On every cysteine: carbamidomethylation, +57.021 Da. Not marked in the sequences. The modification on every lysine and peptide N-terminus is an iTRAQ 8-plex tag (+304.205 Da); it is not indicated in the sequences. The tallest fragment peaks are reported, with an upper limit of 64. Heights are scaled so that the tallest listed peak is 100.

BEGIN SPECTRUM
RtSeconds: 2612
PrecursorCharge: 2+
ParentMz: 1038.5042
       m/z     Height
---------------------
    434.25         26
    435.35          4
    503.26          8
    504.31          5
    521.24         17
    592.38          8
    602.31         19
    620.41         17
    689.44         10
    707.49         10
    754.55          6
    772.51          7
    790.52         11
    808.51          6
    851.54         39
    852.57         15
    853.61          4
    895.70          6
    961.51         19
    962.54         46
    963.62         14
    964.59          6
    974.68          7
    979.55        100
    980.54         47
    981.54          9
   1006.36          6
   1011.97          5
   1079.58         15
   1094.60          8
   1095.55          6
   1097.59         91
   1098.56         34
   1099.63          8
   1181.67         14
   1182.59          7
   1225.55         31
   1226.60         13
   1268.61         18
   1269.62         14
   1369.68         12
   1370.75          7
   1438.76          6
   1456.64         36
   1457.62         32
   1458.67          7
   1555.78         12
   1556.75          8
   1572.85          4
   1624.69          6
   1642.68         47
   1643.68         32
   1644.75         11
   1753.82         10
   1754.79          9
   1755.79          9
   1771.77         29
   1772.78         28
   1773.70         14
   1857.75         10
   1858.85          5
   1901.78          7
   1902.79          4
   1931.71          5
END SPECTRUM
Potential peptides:
- ESVSTSSDQPSYSLER, 99%
Modifications: only the fixed ones
Calculated monoisotopic mass: 2074.9962 Da
Precursor mass error: -1.1 ppm
Bond coverage: 12 of 15
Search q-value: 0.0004
Protein match: Partitioning defective 3 homolog (Pard3, Q9Z340)
Residues: 961-976
Residues the ladder does not order: S11-Y12, S13-E15
What each peak is: y6 (754.55), y7 (851.54), y8 (979.55), y9 (1094.60), y10 (1181.67), y11 (1268.61), y12 (1369.68), y13 (1456.64), y14 (1555.78), y15 (1642.68), b1 (434.25), b2 (521.24), b3 (620.41), b4 (707.49), b5 (808.51), b6 (895.70), b8 (1097.59), b9 (1225.55), b12 (1572.85), b15 (1901.78), y8-18 (961.51), y8-17 (962.54), y13-18 (1438.76), y15-18 (1624.69), b2-18 (503.26), b3-18 (602.31), b4-18 (689.44), b5-18 (790.52), b8-18 (1079.58), a3 (592.38), b1 M+1 (435.35), y7 M+1 (852.57), y8-17 M+1 (963.62), y8 M+1 (980.54), y9 M+1 (1095.55), b8 M+1 (1098.56), y10 M+1 (1182.59), b9 M+1 (1226.60), y11 M+1 (1269.62), y12 M+1 (1370.75), y13 M+1 (1457.62), y14 M+1 (1556.75), y15 M+1 (1643.68), b15 M+1 (1902.79)

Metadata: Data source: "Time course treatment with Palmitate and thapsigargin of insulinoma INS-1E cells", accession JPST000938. The sample material stems from Rattus rattus. Recorded for this sample: material: INS-1E insulinoma cells; strain: INS-1E. Peptides were generated by digestion with trypsin. Run on LTQ Orbitrap Velos, fragmented with CID. Fragment tolerance: 0.5 m/z.